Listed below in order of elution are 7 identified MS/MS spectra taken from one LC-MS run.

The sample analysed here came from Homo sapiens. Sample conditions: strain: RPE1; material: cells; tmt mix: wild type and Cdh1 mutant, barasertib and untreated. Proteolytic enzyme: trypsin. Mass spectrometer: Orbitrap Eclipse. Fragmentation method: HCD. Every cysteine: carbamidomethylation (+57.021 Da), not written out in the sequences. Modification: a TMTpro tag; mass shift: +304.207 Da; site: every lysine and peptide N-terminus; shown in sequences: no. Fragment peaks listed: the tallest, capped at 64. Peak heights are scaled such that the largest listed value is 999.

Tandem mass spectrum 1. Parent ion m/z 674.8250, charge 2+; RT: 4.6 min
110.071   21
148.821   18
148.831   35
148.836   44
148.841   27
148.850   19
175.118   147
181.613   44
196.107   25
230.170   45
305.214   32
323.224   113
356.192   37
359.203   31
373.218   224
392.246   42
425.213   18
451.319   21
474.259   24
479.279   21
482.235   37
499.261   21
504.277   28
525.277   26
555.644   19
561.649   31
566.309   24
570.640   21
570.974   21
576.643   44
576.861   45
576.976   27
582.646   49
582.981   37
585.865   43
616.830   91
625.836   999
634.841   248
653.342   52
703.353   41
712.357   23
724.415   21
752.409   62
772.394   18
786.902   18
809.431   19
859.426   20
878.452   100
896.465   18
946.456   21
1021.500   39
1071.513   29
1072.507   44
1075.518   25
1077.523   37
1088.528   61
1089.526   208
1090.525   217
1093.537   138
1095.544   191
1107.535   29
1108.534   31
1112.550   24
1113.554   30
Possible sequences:
1. SSSSVGS(ph)PTR (99%)
Modified residues: phosphorylation on S7; Calculated mass: 1347.6356 Da; Share of listed intensity explained: 43%; Cleavages seen: 8 of 9; Protein match: Protein TANC2 (TANC2, Q9HCD6); Neutral mass: 1347.635 Da; Order not shown by the fragments: P8-T9
What each peak is:
110.071   21 (unassigned)
148.821   18 (unassigned)
148.831   35 (unassigned)
148.836   44 (unassigned)
148.841   27 (unassigned)
148.850   19 (unassigned)
175.118   147 (y_1)
181.613   44 (unassigned)
196.107   25 (unassigned)
230.170   45 (unassigned)
305.214   32 (tag ion)
323.224   113 (unassigned)
356.192   37 (y_3-NH3)
359.203   31 (unassigned)
373.218   224 (y_3)
392.246   42 (b_1)
425.213   18 (unassigned)
451.319   21 (unassigned)
474.259   24 (unassigned)
479.279   21 (b_2)
482.235   37 (unassigned)
499.261   21 (y_5-H3PO4)
504.277   28 (unassigned)
525.277   26 (unassigned)
555.644   19 (unassigned)
561.649   31 (unassigned)
566.309   24 (b_3)
570.640   21 (unassigned)
570.974   21 (unassigned)
576.643   44 (unassigned)
576.861   45 (unassigned)
576.976   27 (unassigned)
582.646   49 (unassigned)
582.981   37 (unassigned)
585.865   43 (unassigned)
616.830   91 (unassigned)
625.836   999 (precursor-H3PO4^2)
634.841   248 (unassigned)
653.342   52 (b_4)
703.353   41 (unassigned)
712.357   23 (unassigned)
724.415   21 (a_5)
752.409   62 (b_5)
772.394   18 (y_8-H3PO4)
786.902   18 (unassigned)
809.431   19 (b_6)
859.426   20 (y_9-H3PO4)
878.452   100 (b_7-H3PO4)
896.465   18 (unassigned)
946.456   21 (unassigned)
1021.500   39 (unassigned)
1071.513   29 (unassigned)
1072.507   44 (unassigned)
1075.518   25 (unassigned)
1077.523   37 (unassigned)
1088.528   61 (unassigned)
1089.526   208 (unassigned)
1090.525   217 (unassigned)
1093.537   138 (unassigned)
1095.544   191 (unassigned)
1107.535   29 (unassigned)
1108.534   31 (unassigned)
1112.550   24 (unassigned)
1113.554   30 (unassigned)

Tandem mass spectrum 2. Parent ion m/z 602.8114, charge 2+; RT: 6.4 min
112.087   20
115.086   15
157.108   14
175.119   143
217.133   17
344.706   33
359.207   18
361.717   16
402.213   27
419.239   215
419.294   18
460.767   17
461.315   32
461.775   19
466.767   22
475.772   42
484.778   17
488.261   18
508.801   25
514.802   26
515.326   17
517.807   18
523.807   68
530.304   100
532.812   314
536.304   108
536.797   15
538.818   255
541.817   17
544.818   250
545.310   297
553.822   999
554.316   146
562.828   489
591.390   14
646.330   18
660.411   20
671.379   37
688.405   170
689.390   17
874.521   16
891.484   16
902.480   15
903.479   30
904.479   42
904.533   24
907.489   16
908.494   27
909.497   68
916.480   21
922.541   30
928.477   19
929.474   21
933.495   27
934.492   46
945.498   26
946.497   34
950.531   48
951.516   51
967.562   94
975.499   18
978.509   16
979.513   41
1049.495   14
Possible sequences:
1. RASS(ph)PFR (85%)
Modified residues: phosphorylation on S4; Calculated mass: 1203.6086 Da; Share of listed intensity explained: 36%; Cleavages seen: 3 of 6; Protein match: Nucleolar and coiled-body phosphoprotein 1 (NOLC1, Q14978); Neutral mass: 1203.608 Da; Order not shown by the fragments: A2-S4, P5-F6
What each peak is:
112.087   20 (Imm-R-NH3)
115.086   15 (unassigned)
157.108   14 (y_1-H2O)
175.119   143 (y_1)
217.133   17 (unassigned)
344.706   33 (b_4-H3PO4^2)
359.207   18 (unassigned)
361.717   16 (unassigned)
402.213   27 (y_3-NH3)
419.239   215 (y_3)
419.294   18 (unassigned)
460.767   17 (unassigned)
461.315   32 (b_1)
461.775   19 (unassigned)
466.767   22 (b_6-H3PO4^2)
475.772   42 (unassigned)
484.778   17 (unassigned)
488.261   18 (y_4-H3PO4)
508.801   25 (unassigned)
514.802   26 (unassigned)
515.326   17 (b_2-NH3)
517.807   18 (unassigned)
523.807   68 (unassigned)
530.304   100 (unassigned)
532.812   314 (unassigned)
536.304   108 (unassigned)
536.797   15 (unassigned)
538.818   255 (unassigned)
541.817   17 (unassigned)
544.818   250 (unassigned)
545.310   297 (unassigned)
553.822   999 (precursor-H3PO4^2)
554.316   146 (unassigned)
562.828   489 (unassigned)
591.390   14 (a_3)
646.330   18 (y_6-H3PO4)
660.411   20 (unassigned)
671.379   37 (unassigned)
688.405   170 (b_4-H3PO4)
689.390   17 (unassigned)
874.521   16 (unassigned)
891.484   16 (unassigned)
902.480   15 (unassigned)
903.479   30 (unassigned)
904.479   42 (unassigned)
904.533   24 (unassigned)
907.489   16 (unassigned)
908.494   27 (unassigned)
909.497   68 (unassigned)
916.480   21 (unassigned)
922.541   30 (unassigned)
928.477   19 (unassigned)
929.474   21 (unassigned)
933.495   27 (unassigned)
934.492   46 (unassigned)
945.498   26 (unassigned)
946.497   34 (unassigned)
950.531   48 (unassigned)
951.516   51 (unassigned)
967.562   94 (unassigned)
975.499   18 (unassigned)
978.509   16 (unassigned)
979.513   41 (unassigned)
1049.495   14 (unassigned)

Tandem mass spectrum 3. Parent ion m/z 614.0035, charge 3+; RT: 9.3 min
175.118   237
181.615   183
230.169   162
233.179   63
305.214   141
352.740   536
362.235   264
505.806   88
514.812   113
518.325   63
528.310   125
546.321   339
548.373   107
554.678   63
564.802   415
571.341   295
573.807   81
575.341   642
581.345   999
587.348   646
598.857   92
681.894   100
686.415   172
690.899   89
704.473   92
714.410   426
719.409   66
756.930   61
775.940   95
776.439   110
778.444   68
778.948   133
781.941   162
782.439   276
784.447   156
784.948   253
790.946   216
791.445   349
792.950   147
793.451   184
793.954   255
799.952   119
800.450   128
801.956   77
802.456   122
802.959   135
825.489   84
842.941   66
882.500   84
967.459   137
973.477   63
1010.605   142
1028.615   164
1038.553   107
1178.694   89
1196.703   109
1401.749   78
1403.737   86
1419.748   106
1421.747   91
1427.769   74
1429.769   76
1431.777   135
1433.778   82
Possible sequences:
1. GPSPAPASS(ph)PKR (85%)
2. GPSPAPAS(ph)SPKR (15%)
The site of the modification is ambiguous.
Modified residues: phosphorylation on S9; Calculated mass: 1838.9901 Da; Share of listed intensity explained: 38%; Cleavages seen: 6 of 11; Protein match: Splicing factor, arginine/serine-rich 19 (SCAF1, Q9H7N4); Neutral mass: 1838.989 Da; Order not shown by the fragments: P2-S3, P4-A5, P6-A7, S8-S9, P10-K11
What each peak is, assuming the first:
175.118   237 (y_1)
181.615   183 (unassigned)
230.169   162 (unassigned)
233.179   63 (unassigned)
305.214   141 (tag ion)
352.740   536 (y_3^2)
362.235   264 (b_1)
505.806   88 (unassigned)
514.812   113 (y_7-H3PO4^2)
518.325   63 (a_3)
528.310   125 (b_3-H2O)
546.321   339 (b_3)
548.373   107 (unassigned)
554.678   63 (unassigned)
564.802   415 (unassigned)
571.341   295 (unassigned)
573.807   81 (unassigned)
575.341   642 (unassigned)
581.345   999 (precursor-H3PO4^3)
587.348   646 (unassigned)
598.857   92 (y_9-H3PO4^2)
681.894   100 (unassigned)
686.415   172 (a_5)
690.899   89 (y_11-H3PO4^2)
704.473   92 (y_3)
714.410   426 (b_5)
719.409   66 (unassigned)
756.930   61 (unassigned)
775.940   95 (unassigned)
776.439   110 (unassigned)
778.444   68 (unassigned)
778.948   133 (unassigned)
781.941   162 (unassigned)
782.439   276 (unassigned)
784.447   156 (unassigned)
784.948   253 (unassigned)
790.946   216 (unassigned)
791.445   349 (unassigned)
792.950   147 (unassigned)
793.451   184 (b_6-H2O)
793.954   255 (unassigned)
799.952   119 (unassigned)
800.450   128 (unassigned)
801.956   77 (unassigned)
802.456   122 (unassigned)
802.959   135 (unassigned)
825.489   84 (unassigned)
842.941   66 (unassigned)
882.500   84 (b_7)
967.459   137 (unassigned)
973.477   63 (unassigned)
1010.605   142 (unassigned)
1028.615   164 (y_7-H3PO4)
1038.553   107 (b_9-H3PO4)
1178.694   89 (unassigned)
1196.703   109 (y_9-H3PO4)
1401.749   78 (unassigned)
1403.737   86 (unassigned)
1419.748   106 (unassigned)
1421.747   91 (unassigned)
1427.769   74 (unassigned)
1429.769   76 (unassigned)
1431.777   135 (unassigned)
1433.778   82 (unassigned)

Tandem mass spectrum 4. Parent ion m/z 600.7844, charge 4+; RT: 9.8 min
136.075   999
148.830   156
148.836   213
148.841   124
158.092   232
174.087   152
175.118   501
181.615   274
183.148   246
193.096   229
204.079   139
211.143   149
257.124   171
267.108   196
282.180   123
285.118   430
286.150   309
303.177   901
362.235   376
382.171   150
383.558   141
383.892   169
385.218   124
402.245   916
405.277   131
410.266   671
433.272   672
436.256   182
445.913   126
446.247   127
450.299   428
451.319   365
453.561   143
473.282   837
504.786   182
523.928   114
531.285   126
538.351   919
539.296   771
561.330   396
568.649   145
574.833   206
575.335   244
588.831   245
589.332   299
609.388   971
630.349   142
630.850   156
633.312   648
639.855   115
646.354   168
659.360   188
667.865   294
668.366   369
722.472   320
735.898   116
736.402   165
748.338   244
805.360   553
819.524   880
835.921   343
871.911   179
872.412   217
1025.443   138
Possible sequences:
1. GAQPGRHS(ph)VTGYGDCAVGAR (98%)
Modified residues: phosphorylation on S8; Calculated mass: 2399.1126 Da; Share of listed intensity explained: 49%; Cleavages seen: 13 of 19; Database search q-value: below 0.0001; Protein match: LIM domain-containing protein ajuba (AJUBA, Q96IF1); Neutral mass: 2399.108 Da; Order not shown by the fragments: P4-R6, S8-T10, G11-Y12, G18-A19
What each peak is:
136.075   999 (Imm-Y)
148.830   156 (unassigned)
148.836   213 (unassigned)
148.841   124 (unassigned)
158.092   232 (y_1-NH3)
174.087   152 (unassigned)
175.118   501 (y_1)
181.615   274 (unassigned)
183.148   246 (unassigned)
193.096   229 (unassigned)
204.079   139 (unassigned)
211.143   149 (unassigned)
257.124   171 (unassigned)
267.108   196 (unassigned)
282.180   123 (unassigned)
285.118   430 (unassigned)
286.150   309 (y_3-NH3)
303.177   901 (y_3)
362.235   376 (b_1)
382.171   150 (unassigned)
383.558   141 (unassigned)
383.892   169 (unassigned)
385.218   124 (y_4-NH3)
402.245   916 (y_4)
405.277   131 (a_2)
410.266   671 (unassigned)
433.272   672 (b_2)
436.256   182 (b_6^2)
445.913   126 (unassigned)
446.247   127 (unassigned)
450.299   428 (unassigned)
451.319   365 (unassigned)
453.561   143 (unassigned)
473.282   837 (y_5)
504.786   182 (b_7^2)
523.928   114 (unassigned)
531.285   126 (unassigned)
538.351   919 (unassigned)
539.296   771 (b_8-H3PO4^2)
561.330   396 (b_3)
568.649   145 (unassigned)
574.833   206 (unassigned)
575.335   244 (unassigned)
588.831   245 (b_9-H3PO4^2)
589.332   299 (b_9-H3PO4^2 M+1)
609.388   971 (unassigned)
630.349   142 (unassigned)
630.850   156 (unassigned)
633.312   648 (y_6)
639.855   115 (unassigned)
646.354   168 (unassigned)
659.360   188 (unassigned)
667.865   294 (b_11-H3PO4^2)
668.366   369 (b_11-H3PO4^2 M+1)
722.472   320 (unassigned)
735.898   116 (unassigned)
736.402   165 (unassigned)
748.338   244 (y_7)
805.360   553 (y_8)
819.524   880 (unassigned)
835.921   343 (unassigned)
871.911   179 (unassigned)
872.412   217 (unassigned)
1025.443   138 (y_10)

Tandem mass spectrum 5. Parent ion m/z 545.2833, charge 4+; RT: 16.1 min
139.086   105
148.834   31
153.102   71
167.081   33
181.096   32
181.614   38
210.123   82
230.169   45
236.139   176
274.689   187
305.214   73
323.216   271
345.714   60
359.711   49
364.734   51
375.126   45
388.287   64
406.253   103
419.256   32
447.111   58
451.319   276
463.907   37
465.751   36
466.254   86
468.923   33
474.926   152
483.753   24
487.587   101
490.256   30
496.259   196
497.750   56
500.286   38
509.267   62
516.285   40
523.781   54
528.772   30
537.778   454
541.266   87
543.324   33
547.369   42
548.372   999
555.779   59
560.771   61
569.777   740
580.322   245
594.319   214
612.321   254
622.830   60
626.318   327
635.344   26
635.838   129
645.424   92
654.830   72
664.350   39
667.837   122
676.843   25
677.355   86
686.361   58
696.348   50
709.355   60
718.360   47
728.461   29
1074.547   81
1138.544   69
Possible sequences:
1. RQEM(ox)ESGITT(ph)PPK (90%)
2. RQEM(ox)ESGIT(ph)TPPK (5%)
The site of the modification is ambiguous.
Modified residues: oxidation on M4 and phosphorylation on T10; Calculated mass: 2177.1049 Da; Share of listed intensity explained: 49%; Cleavages seen: 9 of 12; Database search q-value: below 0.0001; Protein match: Neurofibromin (NF1, P21359); Neutral mass: 2177.104 Da; Order not shown by the fragments: R1-E3, M4-E5
What each peak is, assuming the first:
139.086   105 (unassigned)
148.834   31 (unassigned)
153.102   71 (unassigned)
167.081   33 (unassigned)
181.096   32 (unassigned)
181.614   38 (unassigned)
210.123   82 (unassigned)
230.169   45 (unassigned)
236.139   176 (unassigned)
274.689   187 (y_2^2)
305.214   73 (tag ion)
323.216   271 (y_3^2)
345.714   60 (unassigned)
359.711   49 (b_3^2)
364.734   51 (y_4-H3PO4^2)
375.126   45 (unassigned)
388.287   64 (unassigned)
406.253   103 (unassigned)
419.256   32 (unassigned)
447.111   58 (unassigned)
451.319   276 (y_1)
463.907   37 (unassigned)
465.751   36 (unassigned)
466.254   86 (unassigned)
468.923   33 (unassigned)
474.926   152 (unassigned)
483.753   24 (unassigned)
487.587   101 (unassigned)
490.256   30 (unassigned)
496.259   196 (unassigned)
497.750   56 (b_5^2)
500.286   38 (unassigned)
509.267   62 (unassigned)
516.285   40 (unassigned)
523.781   54 (unassigned)
528.772   30 (unassigned)
537.778   454 (unassigned)
541.266   87 (b_6^2)
543.324   33 (unassigned)
547.369   42 (unassigned)
548.372   999 (y_2)
555.779   59 (unassigned)
560.771   61 (b_7-H2O^2)
569.777   740 (b_7^2)
580.322   245 (unassigned)
594.319   214 (unassigned)
612.321   254 (unassigned)
622.830   60 (unassigned)
626.318   327 (b_8^2)
635.344   26 (unassigned)
635.838   129 (unassigned)
645.424   92 (y_3)
654.830   72 (unassigned)
664.350   39 (unassigned)
667.837   122 (b_9-H2O^2)
676.843   25 (b_9^2)
677.355   86 (unassigned)
686.361   58 (unassigned)
696.348   50 (unassigned)
709.355   60 (unassigned)
718.360   47 (b_10-H3PO4^2)
728.461   29 (y_4-H3PO4)
1074.547   81 (b_7-CH4SO)
1138.544   69 (b_7)

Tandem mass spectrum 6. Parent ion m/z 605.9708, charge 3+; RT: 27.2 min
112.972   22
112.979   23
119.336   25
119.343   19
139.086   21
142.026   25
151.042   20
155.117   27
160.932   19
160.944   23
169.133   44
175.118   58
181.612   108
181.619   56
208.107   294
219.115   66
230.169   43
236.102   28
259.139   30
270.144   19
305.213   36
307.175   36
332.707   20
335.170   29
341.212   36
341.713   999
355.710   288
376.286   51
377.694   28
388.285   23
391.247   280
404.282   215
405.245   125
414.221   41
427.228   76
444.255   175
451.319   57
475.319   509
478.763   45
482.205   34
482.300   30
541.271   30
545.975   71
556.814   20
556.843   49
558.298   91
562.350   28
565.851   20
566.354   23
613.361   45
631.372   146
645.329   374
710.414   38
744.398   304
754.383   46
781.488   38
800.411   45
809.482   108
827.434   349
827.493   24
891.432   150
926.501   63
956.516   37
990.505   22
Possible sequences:
1. VASS(ph)PVM(ox)VSNPATR (99%)
Modified residues: phosphorylation on S4 and oxidation on M7; Calculated mass: 1814.8922 Da; Share of listed intensity explained: 44%; Cleavages seen: 10 of 13; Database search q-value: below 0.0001; Protein match: Host cell factor 1 (HCFC1, P51610); Neutral mass: 1814.891 Da; Order not shown by the fragments: S4-P5, P11-T13
What each peak is:
112.972   22 (unassigned)
112.979   23 (unassigned)
119.336   25 (unassigned)
119.343   19 (unassigned)
139.086   21 (unassigned)
142.026   25 (unassigned)
151.042   20 (unassigned)
155.117   27 (unassigned)
160.932   19 (unassigned)
160.944   23 (unassigned)
169.133   44 (unassigned)
175.118   58 (y_1)
181.612   108 (unassigned)
181.619   56 (unassigned)
208.107   294 (unassigned)
219.115   66 (unassigned)
230.169   43 (unassigned)
236.102   28 (unassigned)
259.139   30 (y_2-NH3)
270.144   19 (int(PAT))
305.213   36 (tag ion)
307.175   36 (unassigned)
332.707   20 (unassigned)
335.170   29 (unassigned)
341.212   36 (unassigned)
341.713   999 (unassigned)
355.710   288 (unassigned)
376.286   51 (a_1)
377.694   28 (unassigned)
388.285   23 (unassigned)
391.247   280 (unassigned)
404.282   215 (b_1)
405.245   125 (unassigned)
414.221   41 (unassigned)
427.228   76 (y_4-NH3)
444.255   175 (y_4)
451.319   57 (unassigned)
475.319   509 (b_2)
478.763   45 (unassigned)
482.205   34 (unassigned)
482.300   30 (unassigned)
541.271   30 (y_5-NH3)
545.975   71 (unassigned)
556.814   20 (unassigned)
556.843   49 (unassigned)
558.298   91 (y_5)
562.350   28 (b_3)
565.851   20 (unassigned)
566.354   23 (unassigned)
613.361   45 (unassigned)
631.372   146 (b_4-H3PO4)
645.329   374 (y_6)
710.414   38 (unassigned)
744.398   304 (y_7)
754.383   46 (unassigned)
781.488   38 (unassigned)
800.411   45 (unassigned)
809.482   108 (unassigned)
827.434   349 (y_8-CH4SO)
827.493   24 (b_6-H3PO4)
891.432   150 (y_8)
926.501   63 (y_9-CH4SO)
956.516   37 (unassigned)
990.505   22 (y_9)

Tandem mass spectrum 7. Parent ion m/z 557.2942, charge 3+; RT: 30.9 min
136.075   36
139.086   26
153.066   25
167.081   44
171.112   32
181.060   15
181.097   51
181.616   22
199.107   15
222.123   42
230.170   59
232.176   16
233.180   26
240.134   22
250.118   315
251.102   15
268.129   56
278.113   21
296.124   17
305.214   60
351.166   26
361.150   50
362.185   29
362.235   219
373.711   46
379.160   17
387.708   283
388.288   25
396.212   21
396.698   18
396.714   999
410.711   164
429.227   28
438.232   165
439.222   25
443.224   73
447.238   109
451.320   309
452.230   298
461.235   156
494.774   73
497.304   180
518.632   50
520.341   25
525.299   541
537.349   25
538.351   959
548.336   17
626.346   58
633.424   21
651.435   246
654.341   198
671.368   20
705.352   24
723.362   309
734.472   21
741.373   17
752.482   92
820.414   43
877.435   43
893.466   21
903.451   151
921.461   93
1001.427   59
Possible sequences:
1. GYES(ph)PTLSK (99%)
Modified residues: phosphorylation on S4; Calculated mass: 1668.8621 Da; Share of listed intensity explained: 49%; Cleavages seen: 7 of 8; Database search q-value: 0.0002; Protein match: Very large A-kinase anchor protein (CRYBG3, Q68DQ2); Neutral mass: 1668.861 Da; Order not shown by the fragments: S4-P5
What each peak is:
136.075   36 (Imm-Y)
139.086   26 (unassigned)
153.066   25 (unassigned)
167.081   44 (unassigned)
171.112   32 (int(PT-CO))
181.060   15 (unassigned)
181.097   51 (int(PT-H2O))
181.616   22 (unassigned)
199.107   15 (int(PT))
222.123   42 (unassigned)
230.170   59 (unassigned)
232.176   16 (unassigned)
233.180   26 (unassigned)
240.134   22 (unassigned)
250.118   315 (unassigned)
251.102   15 (unassigned)
268.129   56 (unassigned)
278.113   21 (unassigned)
296.124   17 (unassigned)
305.214   60 (tag ion)
351.166   26 (unassigned)
361.150   50 (unassigned)
362.185   29 (unassigned)
362.235   219 (b_1)
373.711   46 (unassigned)
379.160   17 (unassigned)
387.708   283 (unassigned)
388.288   25 (unassigned)
396.212   21 (unassigned)
396.698   18 (unassigned)
396.714   999 (unassigned)
410.711   164 (unassigned)
429.227   28 (unassigned)
438.232   165 (unassigned)
439.222   25 (unassigned)
443.224   73 (unassigned)
447.238   109 (unassigned)
451.320   309 (y_1)
452.230   298 (unassigned)
461.235   156 (unassigned)
494.774   73 (unassigned)
497.304   180 (a_2)
518.632   50 (unassigned)
520.341   25 (y_2-H2O)
525.299   541 (b_2)
537.349   25 (unassigned)
538.351   959 (y_2)
548.336   17 (unassigned)
626.346   58 (a_3)
633.424   21 (y_3-H2O)
651.435   246 (y_3)
654.341   198 (b_3)
671.368   20 (unassigned)
705.352   24 (unassigned)
723.362   309 (b_4-H3PO4)
734.472   21 (y_4-H2O)
741.373   17 (unassigned)
752.482   92 (y_4)
820.414   43 (b_5-H3PO4)
877.435   43 (unassigned)
893.466   21 (unassigned)
903.451   151 (unassigned)
921.461   93 (b_6-H3PO4)
1001.427   59 (b_6-H2O)